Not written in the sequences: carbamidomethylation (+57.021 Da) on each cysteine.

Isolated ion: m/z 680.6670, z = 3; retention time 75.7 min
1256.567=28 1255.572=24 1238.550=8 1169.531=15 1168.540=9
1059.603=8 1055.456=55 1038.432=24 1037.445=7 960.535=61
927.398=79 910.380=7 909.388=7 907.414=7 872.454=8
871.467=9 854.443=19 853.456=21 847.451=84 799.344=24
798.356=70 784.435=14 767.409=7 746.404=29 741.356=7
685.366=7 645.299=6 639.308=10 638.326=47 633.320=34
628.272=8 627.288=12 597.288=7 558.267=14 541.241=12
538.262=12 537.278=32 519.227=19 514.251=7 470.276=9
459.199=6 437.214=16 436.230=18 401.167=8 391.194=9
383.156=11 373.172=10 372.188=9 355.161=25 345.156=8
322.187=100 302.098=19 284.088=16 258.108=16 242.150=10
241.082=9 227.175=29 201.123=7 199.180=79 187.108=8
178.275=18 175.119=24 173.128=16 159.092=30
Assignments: nothing assigned
Best match: unknown

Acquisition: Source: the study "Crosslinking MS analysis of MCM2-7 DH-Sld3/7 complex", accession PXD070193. The biological source of the sample is Saccharomyces cerevisiae. Experimental condition: run type: fraction series; material: purified MCM2-7 double hexamer-Sld3/Sld7 protein complex; treatment: BS3 crosslinking; dose: 5 mM BS3; extract: tryptic peptides, size exclusion enriched crosslinked peptides; fraction: SEC fraction 10. Enzyme used for proteolysis: trypsin. For these measurements the instrument was Orbitrap Fusion Lumos.